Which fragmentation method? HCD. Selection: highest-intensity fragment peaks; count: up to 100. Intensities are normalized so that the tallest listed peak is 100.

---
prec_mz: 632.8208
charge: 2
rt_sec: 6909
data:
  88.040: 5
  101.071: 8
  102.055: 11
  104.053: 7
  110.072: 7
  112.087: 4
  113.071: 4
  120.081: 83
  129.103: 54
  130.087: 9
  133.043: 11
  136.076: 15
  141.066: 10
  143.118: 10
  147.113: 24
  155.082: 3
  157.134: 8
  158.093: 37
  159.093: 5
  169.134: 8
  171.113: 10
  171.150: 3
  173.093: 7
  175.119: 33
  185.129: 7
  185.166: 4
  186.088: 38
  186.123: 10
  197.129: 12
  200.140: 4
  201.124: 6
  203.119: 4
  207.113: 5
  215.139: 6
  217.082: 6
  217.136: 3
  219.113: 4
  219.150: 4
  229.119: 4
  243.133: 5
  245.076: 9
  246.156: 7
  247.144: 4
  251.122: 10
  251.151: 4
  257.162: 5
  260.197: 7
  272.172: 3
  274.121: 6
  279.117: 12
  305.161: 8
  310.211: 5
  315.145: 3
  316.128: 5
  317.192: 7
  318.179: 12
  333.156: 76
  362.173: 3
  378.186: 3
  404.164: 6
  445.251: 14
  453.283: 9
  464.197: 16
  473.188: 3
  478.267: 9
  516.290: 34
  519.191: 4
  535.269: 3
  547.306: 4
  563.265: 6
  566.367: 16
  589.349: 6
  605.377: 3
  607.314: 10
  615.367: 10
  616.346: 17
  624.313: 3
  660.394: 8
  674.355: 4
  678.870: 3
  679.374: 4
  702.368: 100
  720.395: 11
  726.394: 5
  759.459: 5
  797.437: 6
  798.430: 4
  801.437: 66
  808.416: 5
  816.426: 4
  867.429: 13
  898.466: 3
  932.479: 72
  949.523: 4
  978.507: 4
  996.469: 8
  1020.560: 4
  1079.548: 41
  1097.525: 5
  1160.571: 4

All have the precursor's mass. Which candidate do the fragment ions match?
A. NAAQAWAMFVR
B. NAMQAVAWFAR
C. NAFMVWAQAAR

Choice C, NAFMVWAQAAR.

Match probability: 99%
Peak identities:
mz,ion
101.071,imm(Q)
104.053,imm(M)
112.087,imm(R-NH3)
120.081,imm(F)
158.093,a(2)
159.093,imm(W)
175.119,y(1)
186.088,b(2)
219.113,int(AF)
246.156,y(2)
251.122,int(FM-CO)
279.117,int(FM)
305.161,a(3)
315.145,b(3)-H2O
316.128,b(3)-NH3
317.192,y(3)
333.156,b(3)
378.186,int(FMV)
445.251,y(4)
464.197,b(4)
516.290,y(5)
535.269,a(5)
563.265,b(5)
702.368,y(6)
801.437,y(7)
932.479,y(8)
1079.548,y(9)